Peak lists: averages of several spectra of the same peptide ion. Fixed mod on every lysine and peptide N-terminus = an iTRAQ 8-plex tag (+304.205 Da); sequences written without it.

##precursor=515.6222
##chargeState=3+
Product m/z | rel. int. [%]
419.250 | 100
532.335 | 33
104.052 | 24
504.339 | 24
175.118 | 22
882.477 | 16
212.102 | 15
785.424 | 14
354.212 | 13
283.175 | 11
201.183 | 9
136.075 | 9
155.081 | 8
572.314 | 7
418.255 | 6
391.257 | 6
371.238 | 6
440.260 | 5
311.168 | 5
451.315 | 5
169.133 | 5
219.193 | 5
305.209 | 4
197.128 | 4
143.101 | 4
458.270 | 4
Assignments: 104.052 [M immonium], 155.081 [internal PG], 169.133 [internal PV-CO], 175.118 [y1], 197.128 [internal PV], 212.102 [internal PGG], 305.209 [whole tag], 311.168 [internal PGGV], 354.212 [y3-NH3], 371.238 [y3], 391.257 [a1], 419.250 [b1], 440.260 [y4-H2O], 458.270 [y4], 504.339 [a2], 532.335 [b2], 572.314 [y5], 785.424 [y8], 882.477 [y9]
Matches: {"NLMPGGVNSPVR": 0.99}
Intensity explained: 86% | Bonds covered: 8 of 11

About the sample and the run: The sample originates from Arabidopsis thaliana. Peptides were fragmented with HCD.